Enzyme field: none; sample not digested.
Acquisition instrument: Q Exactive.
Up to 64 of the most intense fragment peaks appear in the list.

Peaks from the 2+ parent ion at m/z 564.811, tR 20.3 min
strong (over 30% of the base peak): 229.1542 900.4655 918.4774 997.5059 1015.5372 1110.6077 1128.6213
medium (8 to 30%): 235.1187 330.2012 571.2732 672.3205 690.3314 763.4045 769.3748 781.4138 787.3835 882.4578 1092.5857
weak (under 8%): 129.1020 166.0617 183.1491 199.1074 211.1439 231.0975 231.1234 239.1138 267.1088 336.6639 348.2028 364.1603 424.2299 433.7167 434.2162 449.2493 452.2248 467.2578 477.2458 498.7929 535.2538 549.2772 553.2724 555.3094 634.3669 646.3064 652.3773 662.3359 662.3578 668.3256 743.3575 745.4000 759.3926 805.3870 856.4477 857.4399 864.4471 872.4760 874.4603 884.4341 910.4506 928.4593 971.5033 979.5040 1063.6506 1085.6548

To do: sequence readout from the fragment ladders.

Precursor m/z = 564.811, charge = 2+, neutral mass = 1127.607 Da.

y ions: C-terminus first, starting mass water plus a proton (19.018):
y2 229.1542: +210.1364 = possibly L/I + P
y3 330.2012: +101.0470 = T
y4 467.2578: +137.0566 = H
y6 652.3773: +185.1195 = possibly G + K
y7 781.4138: +129.0365 = E
y8 918.4774: +137.0636 = H
y9 1015.5372: +97.0598 = P
Last y ion to whole peptide (MH+): 113.08 = L/I

b fragments, read from the N-terminus, starting with one proton (1.007):
b2 211.1439: +210.1366 = possibly L/I + P
b3 348.2028: +137.0589 = H
b4 477.2458: +129.0430 = E
b6 662.3578: +185.1120 = possibly G + K
b8 900.4655: +238.1077 = possibly H + T
Subtract the last b ion from the whole peptide (MH+, less water): 210.14 = possibly L/I + P

That gives LPHE<gap 185.1120>HT<gap 210.1364>; these steps do not settle the rest. Read L as L or I.

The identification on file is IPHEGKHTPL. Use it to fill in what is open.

- GK: calculated 185.116, observed 185.1120
- PL: calculated 210.137, observed 210.1364
The whole peptide comes to 1127.609 Da, against 1127.607 measured.

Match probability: 0.99
Identified fragments: 229.1542 y2; 330.2012 y3; 467.2578 y4; 652.3773 y6; 781.4138 y7; 918.4774 y8; 1015.5372 y9; 211.1439 b2; 348.2028 b3; 477.2458 b4; 662.3578 b6; 900.4655 b8; 449.2493 y4-H2O; 634.3669 y6-H2O; 763.4045 y7-H2O; 882.4578 b8-H2O; 979.5040 b9-H2O; 183.1491 a2; 872.4760 a8; 1128.6213 precursor; 199.1074 TP internal; 235.1187 PH internal; 239.1138 HT internal; 267.1088 HE internal; 364.1603 PHE internal; 424.2299 GKHT internal; 452.2248 HEGK internal; 549.2772 PHEGK internal